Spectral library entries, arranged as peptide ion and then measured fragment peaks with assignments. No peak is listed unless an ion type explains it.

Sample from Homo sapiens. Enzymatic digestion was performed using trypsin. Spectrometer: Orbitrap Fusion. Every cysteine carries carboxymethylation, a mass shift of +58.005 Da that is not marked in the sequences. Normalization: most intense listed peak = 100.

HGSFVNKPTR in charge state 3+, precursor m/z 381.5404
<pre>
110.071 54.5 imm. H
120.081 20.1 imm. F
158.093 4.5 y1-NH3
175.119 44.1 y1
187.113 7.5 y3(2+)
195.088 32.2 b2
199.109 4.7 internal-PT
235.109 5.8 internal-SF
259.142 6.2 y2-NH3
264.111 9.6 b3-H2O
276.168 12.9 y2
282.121 23.6 b3
355.210 5.5 y3-H2O
356.196 14.5 y3-NH3
373.222 100.0 y3
401.196 16.5 a4
411.181 18.7 b4-H2O
429.191 43.6 b4
484.292 5.8 y4-NH3
500.265 14.8 a5
501.322 7.5 y4
528.258 16.0 b5
598.333 11.2 y5-NH3
615.363 26.7 y5
714.430 5.5 y6
</pre>
Conf.: very high

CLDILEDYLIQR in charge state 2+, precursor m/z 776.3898
<pre>
136.076 9.9 imm. Y
175.120 13.9 y1
201.123 10.8 internal-LD-CO
229.120 8.7 internal-LD
247.112 77.2 a2
275.107 16.8 b2
303.179 12.1 y2
372.124 18.3 b3-H2O
390.135 100.0 b3
416.265 11.3 y3
475.222 15.0 a4
503.220 24.4 b4
692.412 35.5 y5
807.441 40.5 y6
936.482 80.4 y7
1049.569 98.2 y8
1277.673 27.1 y10
</pre>
Conf.: very high

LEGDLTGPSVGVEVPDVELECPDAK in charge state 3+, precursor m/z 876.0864
<pre>
129.103 19.8 y1-H2O
147.113 11.6 y1
185.093 11.7 internal-PS
213.087 41.0 internal-PD
215.140 12.1 a2
218.150 25.9 y2
243.133 13.3 b2
312.156 29.8 internal-VPD
430.232 27.9 y4
441.200 30.6 internal-EVPD
591.247 46.5 y5
637.289 46.2 y11(2+)
720.290 49.9 y6
833.375 44.3 y7
870.431 15.1 b9
944.403 14.9 y8-H2O
962.418 46.6 y8
969.502 18.6 b10
1008.514 12.3 b11-H2O
1026.509 26.5 b11
1061.479 35.5 y9
1254.635 16.7 b13
1273.568 100.0 y11
1353.710 16.7 b14
</pre>
Conf.: very high